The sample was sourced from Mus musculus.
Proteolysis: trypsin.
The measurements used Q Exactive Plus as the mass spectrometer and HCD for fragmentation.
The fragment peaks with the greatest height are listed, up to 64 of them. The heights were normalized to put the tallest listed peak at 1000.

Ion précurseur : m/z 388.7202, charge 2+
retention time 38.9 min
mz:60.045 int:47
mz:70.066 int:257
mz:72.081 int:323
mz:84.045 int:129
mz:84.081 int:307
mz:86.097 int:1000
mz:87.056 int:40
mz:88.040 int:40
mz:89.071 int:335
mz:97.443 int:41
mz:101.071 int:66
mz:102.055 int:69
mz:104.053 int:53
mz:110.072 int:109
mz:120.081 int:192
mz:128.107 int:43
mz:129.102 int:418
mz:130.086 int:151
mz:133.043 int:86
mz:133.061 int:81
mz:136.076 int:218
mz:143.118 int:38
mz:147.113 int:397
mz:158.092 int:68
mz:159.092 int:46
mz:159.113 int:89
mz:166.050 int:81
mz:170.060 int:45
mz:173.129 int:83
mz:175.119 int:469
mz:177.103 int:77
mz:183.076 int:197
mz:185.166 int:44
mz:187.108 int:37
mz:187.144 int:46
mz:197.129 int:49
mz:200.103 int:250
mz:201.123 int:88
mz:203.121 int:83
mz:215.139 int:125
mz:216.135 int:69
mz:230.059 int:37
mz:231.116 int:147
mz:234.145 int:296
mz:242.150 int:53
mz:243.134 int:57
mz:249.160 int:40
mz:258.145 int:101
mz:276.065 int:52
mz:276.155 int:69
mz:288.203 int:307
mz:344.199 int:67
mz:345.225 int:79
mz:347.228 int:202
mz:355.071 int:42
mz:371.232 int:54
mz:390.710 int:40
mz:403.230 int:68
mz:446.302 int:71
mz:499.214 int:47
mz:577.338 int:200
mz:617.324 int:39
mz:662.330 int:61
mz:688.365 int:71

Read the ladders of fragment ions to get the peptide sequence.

Precursor record: m/z 388.7202 | charge 2+ | neutral mass 775.426 Da.

The y series goes from the C-terminus, and its starting value is water plus a proton (19.018):
y1 147.113: +128.095 = K
y2 234.145: +87.032 = S
y3 347.228: +113.083 = L/I
y4 446.302: +99.074 = V
y5 577.338: +131.036 = M
The last y ion falls 199.10 short of MH+, which corresponds to a mass that would fit A + Q

Partial sequence: {199.10}MVLSK. L stands for leucine or isoleucine, which have the same mass.

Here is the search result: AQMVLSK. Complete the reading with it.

199.10 = AQ (calculated 199.096)
The whole peptide comes to 775.426 Da, against 775.426 measured.

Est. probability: 0.99
Interpreted peaks: 60.05 (immonium S), 72.08 (immonium V), 84.05 (immonium Q-NH3), 84.08 (immonium K-NH3), 86.10 (immonium L/I), 101.07 (immonium Q), 104.05 (immonium M), 129.10 (y1-H2O), 130.09 (y1-NH3), 147.11 (y1), 173.13 (internal-LS-CO), 183.08 (b2-NH3), 200.10 (b2), 201.12 (internal-LS), 203.12 (internal-MV-CO), 215.14 (y4-NH3²⁺), 216.14 (y2-H2O), 231.12 (internal-MV), 234.15 (y2), 344.20 (y6-H2O²⁺), 347.23 (y3), 446.30 (y4), 577.34 (y5), 688.37 (y6-NH3)